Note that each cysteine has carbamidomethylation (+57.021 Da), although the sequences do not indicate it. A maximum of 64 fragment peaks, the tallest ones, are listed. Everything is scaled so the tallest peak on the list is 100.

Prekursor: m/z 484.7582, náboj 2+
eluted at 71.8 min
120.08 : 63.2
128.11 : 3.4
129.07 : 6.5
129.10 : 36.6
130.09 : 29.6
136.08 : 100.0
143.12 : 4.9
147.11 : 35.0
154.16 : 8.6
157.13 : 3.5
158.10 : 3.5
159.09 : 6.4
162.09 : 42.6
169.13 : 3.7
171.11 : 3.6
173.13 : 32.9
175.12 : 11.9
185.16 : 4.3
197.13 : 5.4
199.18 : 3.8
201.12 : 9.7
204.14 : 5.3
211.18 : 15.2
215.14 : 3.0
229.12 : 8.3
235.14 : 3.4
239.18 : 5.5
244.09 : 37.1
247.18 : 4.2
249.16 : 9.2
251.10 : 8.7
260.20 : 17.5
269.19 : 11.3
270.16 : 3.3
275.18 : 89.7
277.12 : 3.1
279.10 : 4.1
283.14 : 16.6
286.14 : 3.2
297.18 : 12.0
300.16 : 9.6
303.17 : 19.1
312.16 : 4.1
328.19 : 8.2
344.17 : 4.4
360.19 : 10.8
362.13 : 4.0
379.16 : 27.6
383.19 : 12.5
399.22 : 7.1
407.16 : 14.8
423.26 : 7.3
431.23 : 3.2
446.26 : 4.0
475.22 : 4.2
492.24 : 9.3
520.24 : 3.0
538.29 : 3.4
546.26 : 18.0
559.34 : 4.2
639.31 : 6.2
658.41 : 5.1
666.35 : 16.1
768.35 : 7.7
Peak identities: {"y1 +K": 147.11, "y2 +I": 260.20, "y3 +Y": 423.26, "y4 +D": 538.29, "y6 +GA": 666.35, "b2 +[Delta:H(2)C(2)]-YL": 303.17, "b3 +G": 360.19, "b4 +A": 431.23, "b5 +D": 546.26, "y1-18": 129.10, "y1-17": 130.09, "a1": 162.09, "a2": 275.18, "GA internal": 129.07, "LG-28 internal": 143.12, "LG internal": 171.11, "GAD internal": 244.09, "DY-28 internal": 251.10, "DY internal": 279.10, "GADY internal": 407.16, "immonium Y": 136.08}
Interpretation: [Delta:H(2)C(2)]-YLGADYIK
Chance of being right: 90%
Mods: an acetaldehyde adduct on the N-terminus
Theoretical neutral mass: 967.5015 Da
Mass error: +0.4 ppm
Intensity explained: 57%
Backbone bonds with an ion: 6 of 7

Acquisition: Digestion enzyme: trypsin. Acquired on Q Exactive with HCD.